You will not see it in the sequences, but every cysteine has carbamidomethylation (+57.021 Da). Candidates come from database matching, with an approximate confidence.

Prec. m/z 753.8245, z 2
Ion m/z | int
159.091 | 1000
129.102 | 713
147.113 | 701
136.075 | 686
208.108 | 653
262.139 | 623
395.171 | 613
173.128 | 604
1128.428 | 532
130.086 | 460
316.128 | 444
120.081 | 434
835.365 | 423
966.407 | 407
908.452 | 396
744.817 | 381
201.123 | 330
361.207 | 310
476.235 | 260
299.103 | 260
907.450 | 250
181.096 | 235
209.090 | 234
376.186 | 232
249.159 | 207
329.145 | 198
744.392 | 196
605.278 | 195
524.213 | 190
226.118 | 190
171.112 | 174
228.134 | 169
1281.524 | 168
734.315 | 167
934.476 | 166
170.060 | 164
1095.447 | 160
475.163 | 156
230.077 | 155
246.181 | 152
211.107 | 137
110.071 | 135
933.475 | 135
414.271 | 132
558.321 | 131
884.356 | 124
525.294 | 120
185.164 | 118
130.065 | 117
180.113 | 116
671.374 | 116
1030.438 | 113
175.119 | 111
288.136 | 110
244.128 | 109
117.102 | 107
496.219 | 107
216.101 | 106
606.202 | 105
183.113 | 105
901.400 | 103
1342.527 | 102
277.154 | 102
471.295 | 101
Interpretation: QPWEMTEEDVDK
Posterior probability: 99%
Mods: none; Theoretical neutral mass: 1505.6344 Da; Precursor error: +0.0 ppm; Order not fixed by the main ion series: Q1-P2
Peak assignments:
129.102,y1-H2O
130.086,y1-NH3
147.113,y1
159.091,imm W
208.108,b2-H2O
209.090,b2-NH3
226.118,b2
244.128,y2-H2O
262.139,y2
288.136,int WE-CO
316.128,int WE
361.207,y3
395.171,b3-NH3
475.163,int TEED
476.235,y4
524.213,b4-NH3
605.278,y5
734.315,y6
744.817,prec-H2O(2+)
835.365,y7
884.356,b7-H2O
966.407,y8
1095.447,y9
1128.428,b9-H2O
1281.524,y10
1342.527,b11-H2O

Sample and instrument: Fecal proteins reduced (DTT), alkylated (iodoacetamide), SP3 bead clean-up, trypsin digestion, two peptide elution fractions; nanoLC on Acclaim PepMap C18 coupled via TriVersa NanoMate to Q Exactive HF, full MS 350-1550 m/z at 120,000 resolution, label-free. Sample conditions: organism: human gut metagenome; material: feces. The proteins had been digested by trypsin. Run on Q Exactive HF.